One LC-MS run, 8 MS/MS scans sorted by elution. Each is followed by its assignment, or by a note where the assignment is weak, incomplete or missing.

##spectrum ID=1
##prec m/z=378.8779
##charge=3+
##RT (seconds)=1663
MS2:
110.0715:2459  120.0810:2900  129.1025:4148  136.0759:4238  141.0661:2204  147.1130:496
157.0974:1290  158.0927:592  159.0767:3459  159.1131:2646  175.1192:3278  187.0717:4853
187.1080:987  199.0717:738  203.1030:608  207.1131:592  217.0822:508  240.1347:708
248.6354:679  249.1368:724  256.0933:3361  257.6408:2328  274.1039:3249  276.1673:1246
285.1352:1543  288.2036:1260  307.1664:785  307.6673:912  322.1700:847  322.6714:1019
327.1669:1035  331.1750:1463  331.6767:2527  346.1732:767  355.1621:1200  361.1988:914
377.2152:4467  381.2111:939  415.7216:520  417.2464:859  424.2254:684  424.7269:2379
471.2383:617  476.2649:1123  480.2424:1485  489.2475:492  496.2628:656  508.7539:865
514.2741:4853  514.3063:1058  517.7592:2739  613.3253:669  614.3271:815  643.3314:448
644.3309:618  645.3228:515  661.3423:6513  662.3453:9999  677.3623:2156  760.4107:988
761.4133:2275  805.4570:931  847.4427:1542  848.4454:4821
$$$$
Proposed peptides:
#1 VTEKYPELR: strong
Precursor error: +3.3 ppm
Peak identities:
136.0759 → immonium Y
175.1192 → y1
677.3623 → y5
288.2036 → y2
805.4570 → y6
417.2464 → y3
249.1368 → y4-NH3^2
158.0927 → y1-NH3
Another precursor seems to contribute: VGESVFHTTR (3+, m/z 378.20): b2 157.0974, y2 276.1673, y3 377.2152, y4 514.2741, y5 661.3423, y6 760.4107, y7 847.4427

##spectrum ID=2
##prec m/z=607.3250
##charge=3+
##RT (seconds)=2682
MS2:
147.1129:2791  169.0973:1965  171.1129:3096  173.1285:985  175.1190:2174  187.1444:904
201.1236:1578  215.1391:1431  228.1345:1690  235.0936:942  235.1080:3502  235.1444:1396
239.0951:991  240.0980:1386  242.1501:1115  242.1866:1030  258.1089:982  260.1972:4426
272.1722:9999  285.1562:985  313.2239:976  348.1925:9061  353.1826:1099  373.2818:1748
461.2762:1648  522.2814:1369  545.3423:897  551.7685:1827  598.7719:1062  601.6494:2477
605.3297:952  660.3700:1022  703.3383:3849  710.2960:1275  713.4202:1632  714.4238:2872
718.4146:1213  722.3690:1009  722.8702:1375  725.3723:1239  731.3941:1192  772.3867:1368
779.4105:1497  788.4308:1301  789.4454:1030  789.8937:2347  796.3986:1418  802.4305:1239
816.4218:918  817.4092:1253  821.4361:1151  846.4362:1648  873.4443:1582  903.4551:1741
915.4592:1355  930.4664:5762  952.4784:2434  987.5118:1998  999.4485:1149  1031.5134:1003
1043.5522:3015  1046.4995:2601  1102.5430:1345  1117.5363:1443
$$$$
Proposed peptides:
#1 KLESFLAQDQDLKER: very strong
Precursor error: +3.1 ppm
Peak identities:
601.6494 → precursor-NH3^3
789.8937 → y13^2
175.1190 → y1
903.4551 → y7
846.4362 → y14^2
1102.5430 → y9
788.4308 → y6
725.3723 → y12^2
718.4146 → b6
242.1866 → b2
789.4454 → b7
660.3700 → y5
1031.5134 → y8
605.3297 → b5
545.3423 → y4

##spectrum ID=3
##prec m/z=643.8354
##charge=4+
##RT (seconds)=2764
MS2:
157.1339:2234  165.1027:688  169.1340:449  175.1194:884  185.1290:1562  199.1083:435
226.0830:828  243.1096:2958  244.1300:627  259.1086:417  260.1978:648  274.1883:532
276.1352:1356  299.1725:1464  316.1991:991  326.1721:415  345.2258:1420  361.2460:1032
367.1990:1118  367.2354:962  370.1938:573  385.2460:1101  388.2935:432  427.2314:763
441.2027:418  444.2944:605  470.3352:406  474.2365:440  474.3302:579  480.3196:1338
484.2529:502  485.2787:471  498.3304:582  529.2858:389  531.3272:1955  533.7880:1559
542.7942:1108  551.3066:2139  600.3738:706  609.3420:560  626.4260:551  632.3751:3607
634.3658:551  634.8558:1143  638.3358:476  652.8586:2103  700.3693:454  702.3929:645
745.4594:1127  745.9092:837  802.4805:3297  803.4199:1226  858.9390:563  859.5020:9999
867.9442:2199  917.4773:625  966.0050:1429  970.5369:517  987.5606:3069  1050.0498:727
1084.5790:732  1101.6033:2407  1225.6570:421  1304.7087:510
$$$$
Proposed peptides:
#1 FQPTPAPVEDSVSSTTEAKPDLKK: very strong
Precursor error: +2.2 ppm
Peak identities:
867.9442 → y16^2
652.8586 → y12^2
966.0050 → y18^2
276.1352 → b2
803.4199 → y15^2
745.9092 → y14^2
1050.0498 → y20^2
600.3738 → y5
702.3929 → y13^2
917.4773 → y17^2
858.9390 → y16-H2O^2
609.3420 → y11^2
1304.7087 → y12
700.3693 → y20^3
474.2365 → b4
388.2935 → y3
259.1086 → b2-NH3

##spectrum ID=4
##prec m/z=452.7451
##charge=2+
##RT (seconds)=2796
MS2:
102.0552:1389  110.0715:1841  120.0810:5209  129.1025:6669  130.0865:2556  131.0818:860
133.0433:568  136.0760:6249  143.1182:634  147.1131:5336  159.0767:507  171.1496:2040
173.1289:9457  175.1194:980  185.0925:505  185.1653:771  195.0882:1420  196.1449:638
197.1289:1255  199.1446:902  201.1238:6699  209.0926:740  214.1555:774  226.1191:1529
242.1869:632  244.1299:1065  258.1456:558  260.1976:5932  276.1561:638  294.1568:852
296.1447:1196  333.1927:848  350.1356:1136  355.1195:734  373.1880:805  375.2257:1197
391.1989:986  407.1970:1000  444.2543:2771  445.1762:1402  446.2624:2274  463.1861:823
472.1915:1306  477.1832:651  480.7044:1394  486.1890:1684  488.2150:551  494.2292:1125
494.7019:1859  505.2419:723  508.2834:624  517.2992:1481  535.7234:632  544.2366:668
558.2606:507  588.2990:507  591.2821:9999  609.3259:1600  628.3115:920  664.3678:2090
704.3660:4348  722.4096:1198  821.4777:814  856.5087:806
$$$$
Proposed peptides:
#1 SIIPSMEK: very strong
Precursor error: +2.3 ppm; Protein: Small ribosomal subunit protein uS15m (Mrps15, A0A9J7GMX5); Location: 102-109
Peak identities:
591.2821 → y5
173.1289 → a2
201.1238 → b2
129.1025 → y1-H2O
147.1131 → y1
704.3660 → y6
130.0865 → y1-NH3
445.1762 → internal PSME
102.0552 → immonium E
296.1447 → y5^2
494.2292 → y4
407.1970 → y3
276.1561 → y2
258.1456 → y2-H2O
Another precursor seems to contribute: DKFNEC(+57.02)GHVLYADIK (4+, m/z 452.97): b2 244.1299, y2 260.1976, y3 375.2257, b3 391.1989, y4 446.2624, b4 505.2419, y5 609.3259, y6 722.4096, y7 821.4777

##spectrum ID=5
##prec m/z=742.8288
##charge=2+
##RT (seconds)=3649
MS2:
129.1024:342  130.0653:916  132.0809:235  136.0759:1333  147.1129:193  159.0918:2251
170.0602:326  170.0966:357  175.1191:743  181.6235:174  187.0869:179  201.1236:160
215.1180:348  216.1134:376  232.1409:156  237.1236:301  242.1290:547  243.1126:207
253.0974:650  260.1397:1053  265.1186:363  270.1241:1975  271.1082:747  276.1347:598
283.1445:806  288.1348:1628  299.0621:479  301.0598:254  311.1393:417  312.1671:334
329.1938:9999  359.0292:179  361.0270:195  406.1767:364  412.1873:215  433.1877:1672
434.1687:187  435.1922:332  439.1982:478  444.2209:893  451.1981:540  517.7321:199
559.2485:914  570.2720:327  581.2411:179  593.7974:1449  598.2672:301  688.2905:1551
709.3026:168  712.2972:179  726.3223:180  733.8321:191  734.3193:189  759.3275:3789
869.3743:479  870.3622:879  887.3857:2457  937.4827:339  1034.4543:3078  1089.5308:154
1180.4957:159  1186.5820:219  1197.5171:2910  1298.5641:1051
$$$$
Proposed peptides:
#1 WTYFQAEDDPGR: very strong
Precursor error: +4.2 ppm; Protein: Terpene cyclase/mutase family member (Lss, G3H8Y0); Location: 37-48
Peak identities:
329.1938 → y3
759.3275 → y7
1034.4543 → y9
1197.5171 → y10
887.3857 → y8
159.0918 → immonium W
270.1241 → b2-H2O
433.1877 → b3-H2O
288.1348 → b2
688.2905 → y6
136.0759 → immonium Y
260.1397 → a2
1298.5641 → y11
559.2485 → y5
444.2209 → y4
870.3622 → y8-NH3
283.1445 → internal YF-CO
175.1191 → y1
276.1347 → internal FQ
451.1981 → b3
869.3743 → y8-H2O
439.1982 → internal YFQ
311.1393 → internal YF
265.1186 → internal TY
312.1671 → y3-NH3
435.1922 → y8-H2O^2
570.2720 → a4
237.1236 → internal TY-CO
598.2672 → b4
412.1873 → internal TYF
517.7321 → y9^2
734.3193 → precursor-NH3^2
726.3223 → b5
709.3026 → b5-NH3
1180.4957 → y10-NH3
232.1409 → y2

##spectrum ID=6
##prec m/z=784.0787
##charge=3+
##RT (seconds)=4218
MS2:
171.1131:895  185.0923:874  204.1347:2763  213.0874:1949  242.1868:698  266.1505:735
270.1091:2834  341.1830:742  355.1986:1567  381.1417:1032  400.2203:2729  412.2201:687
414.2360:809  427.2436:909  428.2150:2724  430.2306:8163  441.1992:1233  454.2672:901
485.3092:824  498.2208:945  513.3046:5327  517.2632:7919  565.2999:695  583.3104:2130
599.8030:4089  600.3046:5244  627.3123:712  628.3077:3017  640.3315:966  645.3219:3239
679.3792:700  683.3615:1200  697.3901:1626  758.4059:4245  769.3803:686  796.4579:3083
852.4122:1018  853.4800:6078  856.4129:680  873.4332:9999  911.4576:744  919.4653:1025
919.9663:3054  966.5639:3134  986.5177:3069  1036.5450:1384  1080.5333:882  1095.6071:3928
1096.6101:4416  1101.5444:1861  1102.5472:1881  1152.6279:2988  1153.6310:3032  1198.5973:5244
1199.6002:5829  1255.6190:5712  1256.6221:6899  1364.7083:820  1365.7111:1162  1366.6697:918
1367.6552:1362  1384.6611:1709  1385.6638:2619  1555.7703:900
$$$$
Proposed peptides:
#1 IKGDVPSVGLEGPDIDLQSPEGK: very strong
Precursor error: +3.4 ppm
Peak identities:
873.4332 → y8
430.2306 → y4
517.2632 → y5
1256.6221 → y12 iso1
853.4800 → b9
1199.6002 → y11 iso1
1255.6190 → y12
513.3046 → b5
600.3046 → y11^2 iso1
1198.5973 → y11
1096.6101 → b11 iso1
758.4059 → y7
599.8030 → y11^2
1095.6071 → b11
645.3219 → y6
966.5639 → b10
796.4579 → b8
986.5177 → y9
1153.6310 → b12 iso1
628.3077 → y12^2
1152.6279 → b12
270.1091 → internal GPD
204.1347 → y2
400.2203 → internal KGDV
428.2150 → y8-H2O^2
1385.6638 → y13 iso1
583.3104 → internal PSVGLE
213.0874 → internal PD
1102.5472 → y10 iso1
1101.5444 → y10
1384.6611 → y13
697.3901 → b7
441.1992 → internal PDID
1365.7111 → b14 iso1
919.4653 → y18^2
427.2436 → b9^2
454.2672 → internal PSVGL
171.1131 → internal GL
185.0923 → internal PS
485.3092 → a5
1364.7083 → b14
414.2360 → b4
341.1830 → internal PSVG
627.3123 → y6-H2O
679.3792 → b7-H2O
242.1868 → b2
412.2201 → y4-H2O
769.3803 → y15-NH3^2
856.4129 → y8-NH3

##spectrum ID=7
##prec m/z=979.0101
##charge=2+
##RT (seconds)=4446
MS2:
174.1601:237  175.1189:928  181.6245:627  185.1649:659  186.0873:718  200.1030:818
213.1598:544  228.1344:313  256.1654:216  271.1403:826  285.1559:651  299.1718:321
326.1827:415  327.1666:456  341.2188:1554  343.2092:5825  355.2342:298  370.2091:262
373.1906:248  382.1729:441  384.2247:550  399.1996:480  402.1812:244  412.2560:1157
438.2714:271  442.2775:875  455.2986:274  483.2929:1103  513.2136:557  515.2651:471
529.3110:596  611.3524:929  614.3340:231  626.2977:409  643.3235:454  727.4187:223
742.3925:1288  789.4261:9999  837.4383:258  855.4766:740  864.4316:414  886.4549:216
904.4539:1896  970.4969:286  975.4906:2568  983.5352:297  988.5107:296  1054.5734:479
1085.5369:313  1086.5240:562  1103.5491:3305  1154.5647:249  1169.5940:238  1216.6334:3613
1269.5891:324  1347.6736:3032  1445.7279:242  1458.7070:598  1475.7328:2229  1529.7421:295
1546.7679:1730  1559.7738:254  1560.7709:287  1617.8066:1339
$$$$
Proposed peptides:
#1 GQVLNSQELHELYEGLK: strong
Precursor error: +5.3 ppm
Peak identities:
186.0873 → b2
285.1559 → b3
988.5107 → y8
1560.7709 → y13 iso1
970.4969 → precursor-NH3^2
1559.7738 → y13
1445.7279 → y12
Another precursor seems to contribute: LVQAAQMLQADPYSVPAR (2+, m/z 979.51): y1 175.1189, b2 213.1598, b3 341.2188, y3 343.2092, b4 412.2560, y4 442.2775, b5 483.2929, y5 529.3110, b6 611.3524, b7 742.3925, y7 789.4261, b8 855.4766, y8 904.4539, y9 975.4906, b9 983.5352, b10 1054.5734, y10 1103.5491, b11 1169.5940, y11 1216.6334, y12 1347.6736, y13 1475.7328, y14 1546.7679, y15 1617.8066

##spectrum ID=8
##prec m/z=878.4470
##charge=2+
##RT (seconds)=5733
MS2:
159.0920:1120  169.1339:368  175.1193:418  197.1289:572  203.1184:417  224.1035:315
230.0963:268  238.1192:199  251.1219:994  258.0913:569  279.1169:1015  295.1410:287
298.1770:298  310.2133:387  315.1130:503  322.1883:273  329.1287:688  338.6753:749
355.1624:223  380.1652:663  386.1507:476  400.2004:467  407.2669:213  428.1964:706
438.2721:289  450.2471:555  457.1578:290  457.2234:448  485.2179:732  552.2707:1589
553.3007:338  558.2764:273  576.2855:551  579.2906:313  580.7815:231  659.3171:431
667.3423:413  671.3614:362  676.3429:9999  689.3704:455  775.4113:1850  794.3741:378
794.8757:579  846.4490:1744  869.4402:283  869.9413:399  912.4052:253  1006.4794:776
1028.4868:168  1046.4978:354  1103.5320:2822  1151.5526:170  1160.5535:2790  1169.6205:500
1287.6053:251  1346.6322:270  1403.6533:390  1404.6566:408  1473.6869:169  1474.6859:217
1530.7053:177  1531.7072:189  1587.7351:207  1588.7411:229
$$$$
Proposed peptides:
#1 QTEDLGSQFTEIFIK: weak
Peak identities:
1169.6205 → y10
869.9413 → precursor-NH3^2
457.1578 → b4-NH3
869.4402 → precursor-H2O^2
407.2669 → y3

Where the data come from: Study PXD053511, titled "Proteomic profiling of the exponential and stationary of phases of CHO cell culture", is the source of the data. The sample is from Cricetulus griseus. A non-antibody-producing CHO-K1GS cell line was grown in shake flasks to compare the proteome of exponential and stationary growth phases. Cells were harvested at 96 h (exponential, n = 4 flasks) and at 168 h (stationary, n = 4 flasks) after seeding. Sample conditions: strain: CHO-K1GS (non-antibody producing); material: cell pellet; medium: CD FortiCHO with 4 mM L-glutamine; treatment: cycloheximide before harvest; dose: 100 µg/ml for 5 min; time: 96 h (exponential phase). Cleaved with trypsin. The measurements used Orbitrap Eclipse as the mass spectrometer and HCD for fragmentation.